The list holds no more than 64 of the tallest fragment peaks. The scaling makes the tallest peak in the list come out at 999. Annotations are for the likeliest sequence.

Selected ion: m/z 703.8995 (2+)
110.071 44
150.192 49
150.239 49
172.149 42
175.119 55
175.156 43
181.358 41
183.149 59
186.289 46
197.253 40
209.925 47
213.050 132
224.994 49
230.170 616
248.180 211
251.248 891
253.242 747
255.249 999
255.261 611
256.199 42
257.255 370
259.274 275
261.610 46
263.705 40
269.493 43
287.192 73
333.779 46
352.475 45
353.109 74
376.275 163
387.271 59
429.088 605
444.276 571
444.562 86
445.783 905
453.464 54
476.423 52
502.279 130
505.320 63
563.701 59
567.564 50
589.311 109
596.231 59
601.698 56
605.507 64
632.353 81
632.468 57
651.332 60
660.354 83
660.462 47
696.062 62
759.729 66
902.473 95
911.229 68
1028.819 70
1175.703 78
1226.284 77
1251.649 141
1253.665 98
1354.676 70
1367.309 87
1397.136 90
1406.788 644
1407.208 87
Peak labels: y1 +K(tmt) (376.28) | y2 +E (505.32) | b1 +(tmt)-G (287.19) | b3 +TN (502.28) | b4 +S (589.31) | b5 +A (660.35) | b7 +LE (902.47) | a5 (632.35) | parent (1406.79) | cleaved tag (230.17)
Assignment: (tmt)-GTNSALEEK(tmt)
ID confidence: probable, 90%
Other candidates: none close
Modifications: a TMT 6/10/11-plex tag on the N-terminus and a TMT 6/10/11-plex tag on K9
Formula: C54[13C]8H105N13[15N]2O21
Calculated mass: 1405.7819 Da
Mass error: +1.8 ppm
Intensity explained: 19%
Bond coverage: 6 of 8
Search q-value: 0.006
Protein match: Guanosine-3',5'-bis(diphosphate) 3'-pyrophosphohydrolase MESH1 (A0A3Q2DQS5)
Species: Cyprinodon variegatus
Measured neutral mass: 1405.784 Da
Stretches of unproven order: T2-N3, L6-E7

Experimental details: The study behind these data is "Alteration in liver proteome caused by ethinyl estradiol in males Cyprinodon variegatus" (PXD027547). Sample source (organism): Cyprinodon variegatus. Recorded for this sample: run type: fraction series; material: liver; sex: male; TMT mix: 5 ethinyl estradiol 100 ng/L pools and 5 solvent control (DMSO) pools; time: 7 days exposure. Protein digestion was performed with trypsin. The peptides were measured on LTQ Orbitrap Elite.